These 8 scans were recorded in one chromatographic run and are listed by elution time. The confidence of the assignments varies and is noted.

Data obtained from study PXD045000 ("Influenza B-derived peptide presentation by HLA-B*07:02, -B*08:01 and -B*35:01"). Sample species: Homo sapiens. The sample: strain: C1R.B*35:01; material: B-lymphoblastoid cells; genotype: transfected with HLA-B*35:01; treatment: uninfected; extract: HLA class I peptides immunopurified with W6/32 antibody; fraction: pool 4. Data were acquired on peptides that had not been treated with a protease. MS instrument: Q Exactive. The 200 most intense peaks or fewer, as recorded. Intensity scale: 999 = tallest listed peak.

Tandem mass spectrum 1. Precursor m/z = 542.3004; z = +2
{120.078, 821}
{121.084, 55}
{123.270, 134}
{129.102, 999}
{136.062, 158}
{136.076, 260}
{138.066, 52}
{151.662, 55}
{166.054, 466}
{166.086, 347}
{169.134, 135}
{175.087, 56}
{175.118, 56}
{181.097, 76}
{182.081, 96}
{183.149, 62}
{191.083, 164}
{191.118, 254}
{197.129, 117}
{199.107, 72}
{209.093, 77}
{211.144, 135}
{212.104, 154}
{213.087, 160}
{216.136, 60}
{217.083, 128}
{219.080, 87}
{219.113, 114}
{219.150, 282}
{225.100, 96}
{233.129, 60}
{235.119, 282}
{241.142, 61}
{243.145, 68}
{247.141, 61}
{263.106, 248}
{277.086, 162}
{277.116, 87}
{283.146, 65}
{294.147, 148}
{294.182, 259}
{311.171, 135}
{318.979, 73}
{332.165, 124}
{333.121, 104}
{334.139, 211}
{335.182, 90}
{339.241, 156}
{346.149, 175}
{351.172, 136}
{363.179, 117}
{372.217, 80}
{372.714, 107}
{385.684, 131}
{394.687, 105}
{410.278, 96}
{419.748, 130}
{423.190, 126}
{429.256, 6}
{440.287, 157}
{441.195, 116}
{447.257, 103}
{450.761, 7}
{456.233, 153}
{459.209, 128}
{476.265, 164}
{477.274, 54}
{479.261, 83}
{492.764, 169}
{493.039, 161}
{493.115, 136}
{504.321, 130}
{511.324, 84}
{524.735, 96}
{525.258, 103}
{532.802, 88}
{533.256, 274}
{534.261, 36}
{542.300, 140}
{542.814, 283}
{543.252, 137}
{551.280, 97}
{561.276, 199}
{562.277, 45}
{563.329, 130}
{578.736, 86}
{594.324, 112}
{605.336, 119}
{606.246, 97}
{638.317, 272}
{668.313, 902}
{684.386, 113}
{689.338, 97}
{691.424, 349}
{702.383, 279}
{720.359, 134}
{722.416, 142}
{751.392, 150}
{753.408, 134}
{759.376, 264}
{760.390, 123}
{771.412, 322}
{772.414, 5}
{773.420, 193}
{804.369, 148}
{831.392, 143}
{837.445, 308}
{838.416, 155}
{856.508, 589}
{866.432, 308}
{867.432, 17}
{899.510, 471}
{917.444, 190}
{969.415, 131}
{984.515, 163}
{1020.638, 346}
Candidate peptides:
1) NPVAPIKTPM(ox) | medium
Annotated peaks: 166.054 = y(1); 199.107 = y(2)-CH4SO; 212.104 = b(2); 263.106 = y(2); 294.147 = b(3)-NH3; 311.171 = b(3); 346.149 = y(3)-H2O; 450.761 = b(9)-H2O++; 476.265 = y(9)-H2O++; 479.261 = b(5); 542.300 = prec++; 605.336 = y(5); 684.386 = y(6)-H2O; 702.383 = y(6); 773.420 = y(7)
Probable co-eluting peptide: AFDISKKEM(ox) [z=2] - 219.113 = b(2); 334.139 = b(3); 423.190 = y(3); 638.317 = y(5); 866.432 = y(7)

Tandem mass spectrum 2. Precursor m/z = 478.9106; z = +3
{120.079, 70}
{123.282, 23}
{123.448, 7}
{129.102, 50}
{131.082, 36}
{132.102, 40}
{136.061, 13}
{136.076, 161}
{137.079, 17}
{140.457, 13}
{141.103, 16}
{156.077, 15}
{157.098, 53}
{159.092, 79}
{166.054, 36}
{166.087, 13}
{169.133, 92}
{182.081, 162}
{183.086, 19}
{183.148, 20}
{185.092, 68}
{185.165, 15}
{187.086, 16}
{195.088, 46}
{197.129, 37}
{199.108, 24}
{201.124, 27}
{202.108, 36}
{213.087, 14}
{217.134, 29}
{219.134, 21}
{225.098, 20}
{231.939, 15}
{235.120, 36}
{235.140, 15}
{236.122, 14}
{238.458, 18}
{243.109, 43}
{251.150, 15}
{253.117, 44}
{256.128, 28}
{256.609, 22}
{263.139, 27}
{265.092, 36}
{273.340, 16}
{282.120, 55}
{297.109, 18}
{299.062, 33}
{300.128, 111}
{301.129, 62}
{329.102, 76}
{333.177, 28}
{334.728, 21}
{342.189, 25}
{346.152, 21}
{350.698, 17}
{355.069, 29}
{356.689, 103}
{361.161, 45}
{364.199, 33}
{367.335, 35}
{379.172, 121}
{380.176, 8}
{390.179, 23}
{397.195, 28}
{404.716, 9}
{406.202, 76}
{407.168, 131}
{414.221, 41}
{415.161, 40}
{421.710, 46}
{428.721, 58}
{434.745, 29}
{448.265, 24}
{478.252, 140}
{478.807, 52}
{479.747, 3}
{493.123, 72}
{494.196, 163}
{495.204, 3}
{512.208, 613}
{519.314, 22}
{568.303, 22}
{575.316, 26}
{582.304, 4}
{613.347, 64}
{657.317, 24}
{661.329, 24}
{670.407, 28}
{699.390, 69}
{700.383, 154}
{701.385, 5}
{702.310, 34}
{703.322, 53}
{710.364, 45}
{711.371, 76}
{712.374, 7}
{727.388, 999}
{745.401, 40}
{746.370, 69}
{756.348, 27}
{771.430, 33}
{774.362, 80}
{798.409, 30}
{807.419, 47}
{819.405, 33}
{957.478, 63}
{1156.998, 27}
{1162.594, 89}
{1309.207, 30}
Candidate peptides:
1) GGWIKANPVPDGHS | high
Protein match: Endothelin-converting enzyme 1 (ECE1, P42892)
Annotated peaks: 159.092 = W immonium; 169.133 = internal PV-CO; 185.092 = internal PD-CO; 195.088 = internal GH; 197.129 = internal PV; 213.087 = internal PD; 225.098 = y(2)-H2O; 243.109 = y(2); 256.609 = y(5)++; 282.120 = y(3)-H2O; 300.128 = y(3); 364.199 = b(7)++; 407.168 = internal PDGH; 414.221 = b(4); 415.161 = y(4); 494.196 = y(5)-H2O; 495.204 = y(5)-H2O M+1; 512.208 = y(5); 568.303 = b(11)++; 613.347 = b(6); 699.390 = a(7); 710.364 = b(7)-NH3; 727.388 = b(7); 807.419 = b(8)-NH3

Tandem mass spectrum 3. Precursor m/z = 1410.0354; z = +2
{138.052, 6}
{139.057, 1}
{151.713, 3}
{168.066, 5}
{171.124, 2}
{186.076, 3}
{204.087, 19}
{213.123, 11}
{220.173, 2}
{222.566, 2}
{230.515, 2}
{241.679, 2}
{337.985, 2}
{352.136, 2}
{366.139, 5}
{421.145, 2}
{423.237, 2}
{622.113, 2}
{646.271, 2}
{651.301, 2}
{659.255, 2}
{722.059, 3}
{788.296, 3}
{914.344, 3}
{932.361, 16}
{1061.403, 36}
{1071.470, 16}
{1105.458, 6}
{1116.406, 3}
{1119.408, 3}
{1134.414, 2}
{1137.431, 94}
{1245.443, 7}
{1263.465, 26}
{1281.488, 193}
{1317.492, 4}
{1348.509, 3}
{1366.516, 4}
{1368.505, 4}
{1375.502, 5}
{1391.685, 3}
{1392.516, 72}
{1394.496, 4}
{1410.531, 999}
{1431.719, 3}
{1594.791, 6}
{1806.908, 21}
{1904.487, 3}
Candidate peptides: none found

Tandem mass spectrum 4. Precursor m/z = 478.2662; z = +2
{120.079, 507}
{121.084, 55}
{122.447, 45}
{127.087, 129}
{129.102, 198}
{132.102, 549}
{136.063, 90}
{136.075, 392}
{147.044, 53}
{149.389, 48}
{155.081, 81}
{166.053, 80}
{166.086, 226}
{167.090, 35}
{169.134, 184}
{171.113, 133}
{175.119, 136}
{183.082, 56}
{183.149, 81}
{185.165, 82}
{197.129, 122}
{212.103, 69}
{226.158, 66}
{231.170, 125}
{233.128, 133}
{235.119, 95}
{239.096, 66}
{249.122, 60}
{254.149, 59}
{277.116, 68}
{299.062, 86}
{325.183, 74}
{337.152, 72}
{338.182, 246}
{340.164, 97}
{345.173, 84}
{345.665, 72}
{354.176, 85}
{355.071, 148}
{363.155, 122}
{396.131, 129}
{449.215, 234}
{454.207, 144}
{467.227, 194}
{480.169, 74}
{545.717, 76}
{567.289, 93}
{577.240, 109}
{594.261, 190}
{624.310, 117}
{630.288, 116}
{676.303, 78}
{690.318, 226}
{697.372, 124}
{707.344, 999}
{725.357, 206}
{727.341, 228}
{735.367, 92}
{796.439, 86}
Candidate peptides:
1) LPNQNGTVL | fairly high
Protein match: Ankyrin repeat and KH domain-containing protein 1 (ANKHD1, Q8IWZ3)
Annotated peaks: 132.102 = y(1); 183.149 = a(2); 231.170 = y(2); 325.183 = b(3); 340.164 = internal PNQ; 454.207 = internal PNQN; 567.289 = b(5); 624.310 = b(6); 707.344 = b(7)-H2O; 725.357 = b(7)

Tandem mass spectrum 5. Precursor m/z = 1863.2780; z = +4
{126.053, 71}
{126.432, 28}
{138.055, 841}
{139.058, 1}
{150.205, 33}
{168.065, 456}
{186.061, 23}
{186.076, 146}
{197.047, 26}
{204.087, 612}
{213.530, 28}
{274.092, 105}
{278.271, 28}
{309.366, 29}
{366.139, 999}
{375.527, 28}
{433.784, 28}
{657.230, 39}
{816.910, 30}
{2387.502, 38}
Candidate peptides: not identified

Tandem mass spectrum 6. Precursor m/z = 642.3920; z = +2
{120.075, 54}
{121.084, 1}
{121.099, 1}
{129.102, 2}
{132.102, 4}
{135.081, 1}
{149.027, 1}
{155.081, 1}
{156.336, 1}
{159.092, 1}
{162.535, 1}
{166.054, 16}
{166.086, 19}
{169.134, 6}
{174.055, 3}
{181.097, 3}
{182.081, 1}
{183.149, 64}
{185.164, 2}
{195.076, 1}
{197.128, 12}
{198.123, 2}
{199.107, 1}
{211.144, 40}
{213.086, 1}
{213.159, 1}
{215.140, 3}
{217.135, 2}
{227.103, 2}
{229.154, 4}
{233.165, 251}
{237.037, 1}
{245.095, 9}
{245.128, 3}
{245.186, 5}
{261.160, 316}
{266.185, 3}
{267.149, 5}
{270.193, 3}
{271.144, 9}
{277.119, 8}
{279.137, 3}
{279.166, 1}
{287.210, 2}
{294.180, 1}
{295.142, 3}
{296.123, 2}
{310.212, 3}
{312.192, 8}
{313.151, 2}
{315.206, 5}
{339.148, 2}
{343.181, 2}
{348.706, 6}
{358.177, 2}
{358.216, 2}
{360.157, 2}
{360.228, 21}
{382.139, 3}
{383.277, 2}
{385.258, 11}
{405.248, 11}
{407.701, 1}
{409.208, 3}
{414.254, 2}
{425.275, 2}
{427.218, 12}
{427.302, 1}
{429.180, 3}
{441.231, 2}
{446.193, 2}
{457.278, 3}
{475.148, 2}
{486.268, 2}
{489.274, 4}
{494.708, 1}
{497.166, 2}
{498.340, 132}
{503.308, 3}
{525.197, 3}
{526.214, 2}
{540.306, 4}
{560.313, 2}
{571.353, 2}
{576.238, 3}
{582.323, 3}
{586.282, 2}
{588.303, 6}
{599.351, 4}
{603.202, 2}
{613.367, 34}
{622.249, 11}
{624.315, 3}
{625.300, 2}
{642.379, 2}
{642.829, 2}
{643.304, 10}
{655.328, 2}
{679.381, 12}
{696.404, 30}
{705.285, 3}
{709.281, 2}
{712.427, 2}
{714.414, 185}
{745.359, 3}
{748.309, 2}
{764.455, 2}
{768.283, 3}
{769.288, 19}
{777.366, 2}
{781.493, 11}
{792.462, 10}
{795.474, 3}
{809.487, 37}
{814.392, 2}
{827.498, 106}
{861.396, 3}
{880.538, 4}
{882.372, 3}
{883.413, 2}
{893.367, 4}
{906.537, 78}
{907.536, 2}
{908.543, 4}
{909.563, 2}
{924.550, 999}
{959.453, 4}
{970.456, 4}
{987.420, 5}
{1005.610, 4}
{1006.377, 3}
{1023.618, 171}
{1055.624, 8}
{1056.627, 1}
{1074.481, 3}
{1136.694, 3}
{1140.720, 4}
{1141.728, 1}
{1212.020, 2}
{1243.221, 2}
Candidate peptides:
1) FIVPLTDLRIP | high
Protein match: Apolipoprotein B-100 (APOB, P04114)
Annotated peaks: 169.134 = internal VP-CO; 185.164 = internal IV-CO; 197.128 = internal VP; 211.144 = y(2)-H2O; 213.159 = internal IV; 215.140 = internal LT; 229.154 = y(2); 233.165 = a(2); 261.160 = b(2); 270.193 = internal LR; 294.180 = internal PLT-H2O; 310.212 = internal IVP; 312.192 = internal PLT; 348.706 = y(6)-H2O++; 360.228 = b(3); 383.277 = internal LRI; 385.258 = y(3); 405.248 = y(7)-H2O++; 414.254 = y(7)++; 427.218 = internal PLTD; 457.278 = b(4); 486.268 = internal TDLR; 498.340 = y(4); 503.308 = y(9)-H2O++; 540.306 = internal PLTDL; 613.367 = y(5); 696.404 = y(6)-H2O; 714.414 = y(6); 809.487 = y(7)-H2O; 827.498 = y(7); 906.537 = y(8)-H2O; 907.536 = y(8)-H2O M+1; 924.550 = y(8); 1005.610 = y(9)-H2O; 1023.618 = y(9); 1055.624 = b(9); 1056.627 = b(9) M+1; 1136.694 = y(10)

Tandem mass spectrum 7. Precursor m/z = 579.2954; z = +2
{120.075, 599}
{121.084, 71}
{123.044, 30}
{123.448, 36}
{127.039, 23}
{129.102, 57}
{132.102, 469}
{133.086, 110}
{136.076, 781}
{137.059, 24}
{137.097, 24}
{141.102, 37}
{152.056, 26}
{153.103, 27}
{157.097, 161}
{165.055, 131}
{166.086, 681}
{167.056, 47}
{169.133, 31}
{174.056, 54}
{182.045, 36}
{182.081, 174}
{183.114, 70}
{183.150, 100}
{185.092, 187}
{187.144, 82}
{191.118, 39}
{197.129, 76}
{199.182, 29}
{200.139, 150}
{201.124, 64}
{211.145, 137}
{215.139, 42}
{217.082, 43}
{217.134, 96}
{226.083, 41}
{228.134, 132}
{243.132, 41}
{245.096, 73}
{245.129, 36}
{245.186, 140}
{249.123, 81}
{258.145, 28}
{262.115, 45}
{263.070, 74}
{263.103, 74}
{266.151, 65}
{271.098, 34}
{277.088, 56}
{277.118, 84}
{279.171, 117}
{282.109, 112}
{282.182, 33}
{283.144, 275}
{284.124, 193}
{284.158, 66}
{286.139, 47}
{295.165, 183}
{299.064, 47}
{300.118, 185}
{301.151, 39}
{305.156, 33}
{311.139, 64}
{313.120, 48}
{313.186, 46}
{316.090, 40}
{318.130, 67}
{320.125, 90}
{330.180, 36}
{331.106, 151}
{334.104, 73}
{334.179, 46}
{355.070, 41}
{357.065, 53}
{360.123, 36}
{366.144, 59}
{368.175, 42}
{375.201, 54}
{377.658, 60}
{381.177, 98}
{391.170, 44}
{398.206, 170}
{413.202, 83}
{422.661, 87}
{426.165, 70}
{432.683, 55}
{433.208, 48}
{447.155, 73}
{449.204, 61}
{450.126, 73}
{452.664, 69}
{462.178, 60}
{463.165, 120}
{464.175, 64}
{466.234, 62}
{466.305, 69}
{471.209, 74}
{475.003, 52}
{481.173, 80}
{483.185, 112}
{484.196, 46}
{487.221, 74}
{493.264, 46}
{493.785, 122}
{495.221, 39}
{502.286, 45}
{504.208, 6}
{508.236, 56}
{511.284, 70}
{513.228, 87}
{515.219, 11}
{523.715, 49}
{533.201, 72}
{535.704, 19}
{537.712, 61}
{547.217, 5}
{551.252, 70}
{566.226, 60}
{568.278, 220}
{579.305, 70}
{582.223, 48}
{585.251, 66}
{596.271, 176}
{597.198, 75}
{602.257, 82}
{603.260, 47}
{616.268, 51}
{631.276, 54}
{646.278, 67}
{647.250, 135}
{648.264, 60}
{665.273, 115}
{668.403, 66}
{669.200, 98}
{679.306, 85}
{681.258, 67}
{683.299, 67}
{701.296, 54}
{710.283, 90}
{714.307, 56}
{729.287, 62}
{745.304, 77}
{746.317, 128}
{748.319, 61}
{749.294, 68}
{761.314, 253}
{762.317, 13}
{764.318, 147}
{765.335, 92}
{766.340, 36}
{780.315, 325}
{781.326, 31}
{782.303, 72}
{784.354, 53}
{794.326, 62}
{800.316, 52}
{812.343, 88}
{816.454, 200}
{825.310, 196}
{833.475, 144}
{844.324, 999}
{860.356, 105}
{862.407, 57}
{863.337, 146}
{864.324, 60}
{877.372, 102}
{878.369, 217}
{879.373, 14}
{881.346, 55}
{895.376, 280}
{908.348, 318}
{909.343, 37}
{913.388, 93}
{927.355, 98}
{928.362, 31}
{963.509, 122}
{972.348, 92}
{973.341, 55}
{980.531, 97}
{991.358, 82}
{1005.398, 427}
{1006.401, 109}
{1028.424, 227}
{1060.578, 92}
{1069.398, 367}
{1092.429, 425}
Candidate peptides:
1) YFDGLSETIL | fairly high
Protein match: Nuclear pore complex protein Nup155 (NUP155, O75694)
Annotated peaks: 132.102 = y(1); 136.076 = Y immonium; 245.186 = y(2); 283.144 = a(2); 311.139 = b(2); 426.165 = b(3); 483.185 = b(4); 568.278 = a(5); 596.271 = b(5); 683.299 = b(6); 794.326 = b(7)-H2O; 812.343 = b(7); 895.376 = b(8)-H2O; 913.388 = b(8)

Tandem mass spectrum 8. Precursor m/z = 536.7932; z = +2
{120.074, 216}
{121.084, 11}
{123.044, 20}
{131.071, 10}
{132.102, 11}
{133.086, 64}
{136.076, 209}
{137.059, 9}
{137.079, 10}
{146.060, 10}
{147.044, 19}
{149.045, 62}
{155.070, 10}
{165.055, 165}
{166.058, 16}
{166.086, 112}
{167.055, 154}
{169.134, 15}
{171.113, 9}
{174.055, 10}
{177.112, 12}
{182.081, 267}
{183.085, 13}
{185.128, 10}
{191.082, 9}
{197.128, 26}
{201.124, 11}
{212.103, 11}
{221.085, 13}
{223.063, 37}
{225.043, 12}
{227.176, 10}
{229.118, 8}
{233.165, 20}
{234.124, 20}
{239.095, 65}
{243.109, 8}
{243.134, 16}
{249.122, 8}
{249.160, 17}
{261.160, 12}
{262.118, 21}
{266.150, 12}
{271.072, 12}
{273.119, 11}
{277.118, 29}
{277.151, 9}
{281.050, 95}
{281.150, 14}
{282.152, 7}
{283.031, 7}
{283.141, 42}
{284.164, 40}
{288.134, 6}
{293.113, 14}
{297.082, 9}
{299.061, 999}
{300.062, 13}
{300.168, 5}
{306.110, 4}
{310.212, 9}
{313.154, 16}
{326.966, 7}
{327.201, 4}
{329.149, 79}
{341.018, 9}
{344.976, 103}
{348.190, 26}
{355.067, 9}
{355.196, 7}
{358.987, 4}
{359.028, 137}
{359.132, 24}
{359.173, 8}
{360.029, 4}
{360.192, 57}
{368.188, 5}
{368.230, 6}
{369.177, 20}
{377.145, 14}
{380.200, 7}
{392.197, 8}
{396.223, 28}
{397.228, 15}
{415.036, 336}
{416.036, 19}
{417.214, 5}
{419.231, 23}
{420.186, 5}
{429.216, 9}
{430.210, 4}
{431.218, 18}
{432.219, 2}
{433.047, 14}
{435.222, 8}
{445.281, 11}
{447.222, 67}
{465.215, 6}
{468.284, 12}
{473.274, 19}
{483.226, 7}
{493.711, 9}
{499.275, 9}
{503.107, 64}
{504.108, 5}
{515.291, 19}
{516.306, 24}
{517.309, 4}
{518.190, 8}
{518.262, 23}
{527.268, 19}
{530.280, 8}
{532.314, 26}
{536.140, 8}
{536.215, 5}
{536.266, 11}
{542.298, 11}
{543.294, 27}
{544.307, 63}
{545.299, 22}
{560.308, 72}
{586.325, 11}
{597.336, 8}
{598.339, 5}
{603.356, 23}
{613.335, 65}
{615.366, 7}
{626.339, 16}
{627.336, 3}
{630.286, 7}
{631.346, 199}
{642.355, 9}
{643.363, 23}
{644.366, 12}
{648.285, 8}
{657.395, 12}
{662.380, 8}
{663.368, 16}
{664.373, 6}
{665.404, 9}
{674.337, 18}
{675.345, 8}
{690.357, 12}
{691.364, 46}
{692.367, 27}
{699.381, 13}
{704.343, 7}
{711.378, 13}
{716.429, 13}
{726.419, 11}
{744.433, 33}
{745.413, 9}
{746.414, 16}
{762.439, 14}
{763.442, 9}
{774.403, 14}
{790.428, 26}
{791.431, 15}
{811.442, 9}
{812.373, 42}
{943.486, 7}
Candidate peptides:
1) SPVYIAIFY | fairly high
Protein match: Solute carrier organic anion transporter family member 4A1 (SLCO4A1, Q96BD0)
Annotated peaks: 136.076 = Y immonium; 137.079 = Y immonium M+1; 182.081 = y(1); 183.085 = y(1) M+1; 266.150 = b(3)-H2O; 284.164 = b(3); 329.149 = y(2); 348.190 = internal YIA; 360.192 = internal PVY; 419.231 = a(4); 429.216 = b(4)-H2O; 445.281 = internal IAIF; 447.222 = b(4); 473.274 = internal PVYI; 532.314 = a(5); 542.298 = b(5)-H2O; 560.308 = b(5); 613.335 = b(6)-H2O; 631.346 = b(6); 657.395 = internal PVYIAI; 726.419 = b(7)-H2O; 744.433 = b(7)